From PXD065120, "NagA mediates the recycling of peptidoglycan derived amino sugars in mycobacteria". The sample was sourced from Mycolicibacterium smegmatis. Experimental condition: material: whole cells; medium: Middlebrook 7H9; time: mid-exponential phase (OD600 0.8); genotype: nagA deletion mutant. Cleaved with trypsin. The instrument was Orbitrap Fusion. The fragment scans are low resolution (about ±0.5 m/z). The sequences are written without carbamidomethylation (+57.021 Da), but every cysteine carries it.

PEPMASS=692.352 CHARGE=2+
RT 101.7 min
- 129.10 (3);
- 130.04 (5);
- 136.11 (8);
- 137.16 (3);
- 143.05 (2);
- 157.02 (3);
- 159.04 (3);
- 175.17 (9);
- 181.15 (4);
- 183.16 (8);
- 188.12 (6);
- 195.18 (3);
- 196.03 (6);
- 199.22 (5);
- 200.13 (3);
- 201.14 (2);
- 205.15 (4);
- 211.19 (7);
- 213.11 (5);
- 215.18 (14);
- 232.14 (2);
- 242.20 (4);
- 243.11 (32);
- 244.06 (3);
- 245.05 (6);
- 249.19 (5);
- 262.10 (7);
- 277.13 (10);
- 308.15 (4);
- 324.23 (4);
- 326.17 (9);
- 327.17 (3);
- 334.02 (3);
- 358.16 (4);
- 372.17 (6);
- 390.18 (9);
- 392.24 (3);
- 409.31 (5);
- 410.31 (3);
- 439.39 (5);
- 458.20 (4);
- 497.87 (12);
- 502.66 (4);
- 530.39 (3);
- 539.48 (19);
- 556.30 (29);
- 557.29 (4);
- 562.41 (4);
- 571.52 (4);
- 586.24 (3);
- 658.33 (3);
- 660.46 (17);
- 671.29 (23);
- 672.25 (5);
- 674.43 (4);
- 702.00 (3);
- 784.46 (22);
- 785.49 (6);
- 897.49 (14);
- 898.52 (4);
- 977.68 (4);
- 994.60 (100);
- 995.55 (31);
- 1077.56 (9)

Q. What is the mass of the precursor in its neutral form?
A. Take the m/z, subtract 1.00728, multiply what remains by 2, and you get 1382.689 Da.

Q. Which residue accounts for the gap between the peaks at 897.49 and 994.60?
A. Delta = 97.11; match: proline (P) (residue mass 97.05).

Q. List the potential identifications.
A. LEM(ox)PLIDFFSR
Estimated confidence: 99%
Competing matches: -

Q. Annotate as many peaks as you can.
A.
157.02,y(1)-H2O
175.17,y(1)
215.18,a(2)
243.11,b(2)
245.05,y(2)-NH3
262.10,y(2)
372.17,b(3)-H2O
390.18,b(3)
392.24,y(3)-NH3
409.31,y(3)
497.87,y(8)++
556.30,y(4)
557.29,y(4) 13C
671.29,y(5)
672.25,y(5) 13C
784.46,y(6)
785.49,y(6) 13C
897.49,y(7)
898.52,y(7) 13C
994.60,y(8)
995.55,y(8) 13C